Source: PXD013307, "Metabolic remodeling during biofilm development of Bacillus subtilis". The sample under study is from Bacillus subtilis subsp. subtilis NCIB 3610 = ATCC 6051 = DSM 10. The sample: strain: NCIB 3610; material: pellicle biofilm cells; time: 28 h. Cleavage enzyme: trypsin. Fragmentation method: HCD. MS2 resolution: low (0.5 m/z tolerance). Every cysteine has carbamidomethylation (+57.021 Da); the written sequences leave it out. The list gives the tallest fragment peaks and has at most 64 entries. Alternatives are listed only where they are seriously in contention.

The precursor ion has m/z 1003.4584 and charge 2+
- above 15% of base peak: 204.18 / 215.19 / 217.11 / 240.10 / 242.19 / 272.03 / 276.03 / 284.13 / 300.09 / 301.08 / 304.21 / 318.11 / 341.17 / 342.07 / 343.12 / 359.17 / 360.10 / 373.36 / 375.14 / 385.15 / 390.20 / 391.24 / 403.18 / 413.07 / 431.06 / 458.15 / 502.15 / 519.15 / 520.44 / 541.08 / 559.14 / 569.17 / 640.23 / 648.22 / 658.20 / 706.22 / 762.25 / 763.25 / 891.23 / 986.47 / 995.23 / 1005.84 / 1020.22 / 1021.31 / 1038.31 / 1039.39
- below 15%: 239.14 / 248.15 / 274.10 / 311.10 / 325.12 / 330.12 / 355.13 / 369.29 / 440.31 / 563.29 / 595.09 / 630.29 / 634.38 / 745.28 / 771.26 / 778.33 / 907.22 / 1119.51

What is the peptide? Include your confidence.
TDTIQFVYFENEEGEGK
Assignment confidence: confident, 99%

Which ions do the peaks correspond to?
b3-18 300.09
b3 318.11
b2 217.11
b4-18 413.07
y4 390.20
y8 891.23
b5 559.14
y5 519.15
y7 762.25
y9 1038.31
y2 204.18
y6 648.22
a4 403.18
b4 431.06
y9-17 1021.31
b6 706.22
y5-17 502.15
b5-18 541.08
y6-18 630.29
y7-17 745.28

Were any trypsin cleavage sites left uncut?
Missed cleavages: none.

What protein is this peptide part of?
Uncharacterized protein YgaN (ygaN, P97028), residues 76 to 92.

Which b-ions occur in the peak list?
b2, b3, b4, b5 and b6.